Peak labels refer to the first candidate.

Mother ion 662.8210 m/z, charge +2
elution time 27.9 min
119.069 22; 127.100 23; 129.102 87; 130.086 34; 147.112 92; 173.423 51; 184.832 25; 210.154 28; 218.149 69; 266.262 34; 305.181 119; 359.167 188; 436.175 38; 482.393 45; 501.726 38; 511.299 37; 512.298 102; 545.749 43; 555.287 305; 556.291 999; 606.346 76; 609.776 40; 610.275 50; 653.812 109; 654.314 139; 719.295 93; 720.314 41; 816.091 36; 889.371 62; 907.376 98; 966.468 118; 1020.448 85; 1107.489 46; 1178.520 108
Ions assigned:
y1: 147.112
y2: 218.149
y3: 305.181
y6: 606.346
y10: 966.468
b3: 359.167
b7: 719.295
b9: 907.376
b10: 1020.448
b11: 1107.489
b12: 1178.520
y1-H2O: 129.102
y1-NH3: 130.086
b9-H2O: 889.371
b10-H2O²⁺: 501.726
precursor-H2O²⁺: 653.812
precursor-NH3²⁺: 654.314
Peptide: RSDSASDTSISAK, 99%
Formula: C51H89N17O24 | Monoisotopic mass: 1323.6266 Da | Precursor mass error: +0.6 ppm | Explained intensity: 45% | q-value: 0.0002 | Source protein: Cell wall-binding repeat protein (CLOSTASPAR_06705, C0DBP8) | Location: 77-89 | Precursor neutral mass: 1323.627 Da | Order not fixed by the main ion series: R1-D3, S4-D7, T8-S9

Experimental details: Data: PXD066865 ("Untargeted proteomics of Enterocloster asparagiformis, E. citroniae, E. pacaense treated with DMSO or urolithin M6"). Sample conditions: material: cell lysate; treatment: vehicle (DMSO); time: 4 h. Proteins were cut into peptides with trypsin. Instrument = Orbitrap Fusion.